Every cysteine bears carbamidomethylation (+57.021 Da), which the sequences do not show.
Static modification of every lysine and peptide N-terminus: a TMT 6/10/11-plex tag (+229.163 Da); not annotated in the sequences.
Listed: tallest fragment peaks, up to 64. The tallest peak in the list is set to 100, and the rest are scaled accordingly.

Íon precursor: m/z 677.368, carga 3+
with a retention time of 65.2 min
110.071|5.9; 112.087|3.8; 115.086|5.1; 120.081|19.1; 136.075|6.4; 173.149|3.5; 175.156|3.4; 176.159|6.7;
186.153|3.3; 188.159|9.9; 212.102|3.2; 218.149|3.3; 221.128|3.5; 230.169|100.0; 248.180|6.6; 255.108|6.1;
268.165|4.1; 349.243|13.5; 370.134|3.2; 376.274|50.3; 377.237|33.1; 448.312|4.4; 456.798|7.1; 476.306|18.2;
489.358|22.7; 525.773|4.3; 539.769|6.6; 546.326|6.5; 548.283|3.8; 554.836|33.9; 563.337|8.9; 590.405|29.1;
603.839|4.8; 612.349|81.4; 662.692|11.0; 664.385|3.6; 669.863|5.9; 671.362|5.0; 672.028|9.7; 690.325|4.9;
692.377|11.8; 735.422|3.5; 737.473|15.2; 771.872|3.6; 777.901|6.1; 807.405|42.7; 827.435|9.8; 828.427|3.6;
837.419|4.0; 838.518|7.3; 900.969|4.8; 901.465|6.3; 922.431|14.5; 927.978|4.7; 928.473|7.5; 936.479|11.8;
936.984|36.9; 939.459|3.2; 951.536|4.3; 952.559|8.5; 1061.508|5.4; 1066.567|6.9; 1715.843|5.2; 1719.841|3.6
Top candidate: FVSEDDRNTFTLK (very high)
PTMs: only the fixed ones | Calculated monoisotopic mass: 2029.0886 Da | Cleavages seen: 12 of 12 | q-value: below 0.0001 | Protein: Heat shock 70 kDa protein 4 (Hspa4, Q61316) | Position in protein: 640-652 | Taxon: Mus musculus | Precursor neutral mass: 2029.082 Da | Residues the ladder does not order: none
Explained peaks: 230.169 (tag ion) | 612.349 (y8++) | 376.274 (y1) | 807.405 (b5) | 554.836 (y7++) | 377.237 (b1) | 590.405 (y3) | 489.358 (y2) | 120.081 (imm. F) | 476.306 (b2) | 737.473 (y4) | 922.431 (b6) | 349.243 (a1) | 692.377 (b4) | 827.435 (y12++) | 563.337 (b3) | 952.559 (y6) | 838.518 (y5) | 539.769 (b7++) | 546.326 (y7-NH3++) | 777.901 (y11++) | 669.863 (y9++) | 1061.508 (b7-NH3) | 671.362 (precursor-H2O+++) | 603.839 (y8-NH3++) | 448.312 (a2) | 112.087 (imm. R-NH3) | 664.385 (a4)

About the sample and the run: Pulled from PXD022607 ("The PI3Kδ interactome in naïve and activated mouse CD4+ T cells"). The sample comes from Mus musculus. Sample conditions: material: CD4+ T cell blasts; extract: streptavidin affinity purification; mixed: p110δ-AviTag vs control pull-down, unstimulated vs TCR-stimulated. Peptides were produced with trypsin as the protease. Spectra were acquired by HCD fragmentation; the instrument was Q Exactive Plus.